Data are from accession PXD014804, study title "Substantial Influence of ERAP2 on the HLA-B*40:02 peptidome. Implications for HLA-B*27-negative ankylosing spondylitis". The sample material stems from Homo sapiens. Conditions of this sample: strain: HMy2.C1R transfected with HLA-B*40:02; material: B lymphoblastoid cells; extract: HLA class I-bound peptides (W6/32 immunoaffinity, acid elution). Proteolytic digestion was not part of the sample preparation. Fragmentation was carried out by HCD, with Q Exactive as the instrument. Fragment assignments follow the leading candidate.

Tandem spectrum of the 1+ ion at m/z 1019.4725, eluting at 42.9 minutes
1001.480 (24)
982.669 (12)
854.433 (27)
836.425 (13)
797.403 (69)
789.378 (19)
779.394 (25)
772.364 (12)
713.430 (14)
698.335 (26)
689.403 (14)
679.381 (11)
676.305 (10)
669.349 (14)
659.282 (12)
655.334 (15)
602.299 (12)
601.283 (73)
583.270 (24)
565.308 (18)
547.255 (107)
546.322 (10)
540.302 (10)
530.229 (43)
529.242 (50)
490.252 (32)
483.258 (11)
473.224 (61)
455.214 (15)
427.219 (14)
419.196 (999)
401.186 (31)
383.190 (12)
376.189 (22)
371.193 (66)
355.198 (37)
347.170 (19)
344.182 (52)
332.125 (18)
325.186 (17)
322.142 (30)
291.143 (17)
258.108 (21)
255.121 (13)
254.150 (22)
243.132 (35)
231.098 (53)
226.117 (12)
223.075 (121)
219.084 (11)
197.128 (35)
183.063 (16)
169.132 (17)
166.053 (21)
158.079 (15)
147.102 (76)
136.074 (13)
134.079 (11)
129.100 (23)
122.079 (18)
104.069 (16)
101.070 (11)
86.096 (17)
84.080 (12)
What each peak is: 166.053 = y1; 223.075 = y2; 322.142 = y3; 419.196 = y4; 547.255 = y5; 789.378 = y7; 231.098 = b2; 344.182 = b3; 473.224 = b4; 601.283 = b5; 698.335 = b6; 797.403 = b7; 854.433 = b8; 355.198 = y4-64; 401.186 = y4-18; 483.258 = y5-64; 530.229 = y5-17; 455.214 = b4-18; 583.270 = b5-18; 779.394 = b7-18; 169.132 = int(PV-28); 197.128 = int(PV); 226.117 = int(QP); 243.132 = int(EL); 254.150 = int(PVG); 258.108 = int(EQ); 325.186 = int(QPV); 371.193 = int(LEQ); 86.096 = immonium L/I; 101.070 = immonium Q
Match: TELEQPVGM[+15.9949]
Confidence: 99%
Alternatives: none found
Formula: C42H70N10O17S
Theoretical neutral mass: 1018.4641 Da
Mass error: +1.1 ppm
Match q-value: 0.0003
Neutral mass: 1018.465 Da
Residues whose order the peaks leave open: T1-E2